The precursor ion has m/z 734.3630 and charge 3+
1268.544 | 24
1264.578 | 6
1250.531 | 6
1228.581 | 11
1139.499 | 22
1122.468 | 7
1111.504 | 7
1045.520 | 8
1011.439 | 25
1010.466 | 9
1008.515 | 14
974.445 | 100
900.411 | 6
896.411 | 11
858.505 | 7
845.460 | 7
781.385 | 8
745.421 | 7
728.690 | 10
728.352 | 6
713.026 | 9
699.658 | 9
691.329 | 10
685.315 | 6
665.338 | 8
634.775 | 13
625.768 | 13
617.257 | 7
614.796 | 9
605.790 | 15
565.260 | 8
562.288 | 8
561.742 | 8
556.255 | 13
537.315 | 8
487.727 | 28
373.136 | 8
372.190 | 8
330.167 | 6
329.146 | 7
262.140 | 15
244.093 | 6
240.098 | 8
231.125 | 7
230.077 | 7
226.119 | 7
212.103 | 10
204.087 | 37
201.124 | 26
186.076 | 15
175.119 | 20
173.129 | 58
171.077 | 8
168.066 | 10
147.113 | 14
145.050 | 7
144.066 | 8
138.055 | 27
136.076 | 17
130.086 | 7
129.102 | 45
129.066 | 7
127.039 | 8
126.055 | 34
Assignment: KKHNDAVSEM(ox)GEQLDQLN(deam)K (confidence 60%); none of these (confidence 40%)
Precursor neutral mass: 2200.067 Da
Fragment ions: 147.113: y1+, 262.140: y2+, 1045.520: y9+, 129.102: b2++, 130.086: y1-NH3+, 1139.499: b10-NH3+, 713.026: parent-CH4SO+++, 728.352: parent-H2O+++, 728.690: parent-NH3+++

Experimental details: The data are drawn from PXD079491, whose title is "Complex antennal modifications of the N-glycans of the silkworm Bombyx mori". Sample organism: Bombyx mori. Conditions of this sample: extract: HILIC glycopeptide enrichment, trypsin in-solution digest. The protease here was trypsin. Instrument: Q Exactive HF; fragmentation: HCD.